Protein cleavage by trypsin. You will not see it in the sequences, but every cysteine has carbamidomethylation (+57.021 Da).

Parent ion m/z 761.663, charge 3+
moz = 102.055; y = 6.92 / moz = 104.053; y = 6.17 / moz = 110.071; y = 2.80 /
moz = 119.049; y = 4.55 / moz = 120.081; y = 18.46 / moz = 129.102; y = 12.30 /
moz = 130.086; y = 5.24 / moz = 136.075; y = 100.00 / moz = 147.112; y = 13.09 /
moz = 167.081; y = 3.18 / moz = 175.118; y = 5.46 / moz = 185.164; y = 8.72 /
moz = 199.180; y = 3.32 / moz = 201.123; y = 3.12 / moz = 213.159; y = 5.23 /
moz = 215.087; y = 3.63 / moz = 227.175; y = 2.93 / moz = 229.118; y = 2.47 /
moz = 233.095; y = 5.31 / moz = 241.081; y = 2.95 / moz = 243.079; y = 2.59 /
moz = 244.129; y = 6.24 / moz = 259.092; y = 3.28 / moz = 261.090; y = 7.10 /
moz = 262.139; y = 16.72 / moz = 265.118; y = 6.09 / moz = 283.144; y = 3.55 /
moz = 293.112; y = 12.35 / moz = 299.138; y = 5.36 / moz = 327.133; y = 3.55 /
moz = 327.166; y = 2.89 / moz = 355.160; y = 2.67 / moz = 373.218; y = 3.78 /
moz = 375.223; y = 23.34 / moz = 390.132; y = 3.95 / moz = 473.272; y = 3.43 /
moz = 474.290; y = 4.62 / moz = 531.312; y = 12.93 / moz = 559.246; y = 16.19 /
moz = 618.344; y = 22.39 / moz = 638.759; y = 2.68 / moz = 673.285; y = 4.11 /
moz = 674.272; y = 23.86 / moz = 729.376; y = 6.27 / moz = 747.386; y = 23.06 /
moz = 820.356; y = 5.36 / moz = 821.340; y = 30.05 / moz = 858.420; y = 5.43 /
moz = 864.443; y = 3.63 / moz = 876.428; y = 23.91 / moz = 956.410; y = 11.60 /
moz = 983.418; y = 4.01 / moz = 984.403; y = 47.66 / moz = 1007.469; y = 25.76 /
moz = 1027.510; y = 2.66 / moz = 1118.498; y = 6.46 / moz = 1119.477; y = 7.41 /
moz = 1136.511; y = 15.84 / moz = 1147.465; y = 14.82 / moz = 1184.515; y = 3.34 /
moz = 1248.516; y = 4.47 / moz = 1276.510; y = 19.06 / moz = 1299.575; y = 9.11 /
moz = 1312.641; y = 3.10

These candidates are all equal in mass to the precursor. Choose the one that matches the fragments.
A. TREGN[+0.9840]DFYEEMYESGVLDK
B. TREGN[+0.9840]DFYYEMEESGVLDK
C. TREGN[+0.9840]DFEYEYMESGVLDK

Option: B; peptide: TREGN[+0.9840]DFYYEMEESGVLDK. The b and y ions that match come to 12 for A, 18 for B and 10 for C.

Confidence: probable
Interpreted peaks: 102.055 [imm. E]; 104.053 [imm. M]; 120.081 [imm. F]; 129.102 [y1-H2O]; 130.086 [y1-NH3]; 136.075 [imm. Y]; 147.112 [y1]; 185.164 [internal-VL-CO]; 201.123 [internal-LD-CO]; 213.159 [internal-VL]; 229.118 [internal-LD]; 233.095 [internal-EM-CO]; 241.081 [internal-EE-H2O]; 243.079 [internal-EM-H2O]; 244.129 [y2-H2O]; 259.092 [internal-EE]; 261.090 [internal-EM]; 262.139 [y2]; 265.118 [internal-YE-CO]; 293.112 [internal-YE]; 299.138 [internal-YY-CO]; 327.133 [internal-YY]; 375.223 [y3]; 390.132 [internal-EME]; 474.290 [y4]; 531.312 [y5]; 559.246 [b5]; 618.344 [y6]; 638.759 [b10++]; 674.272 [b6]; 729.376 [y7-H2O]; 747.386 [y7]; 821.340 [b7]; 858.420 [y8-H2O]; 876.428 [y8]; 956.410 [a8]; 984.403 [b8]; 1007.469 [y9]; 1118.498 [y10-H2O]; 1119.477 [y10-NH3]; 1136.511 [y10]; 1147.465 [b9]; 1248.516 [a10]; 1276.510 [b10]; 1299.575 [y11]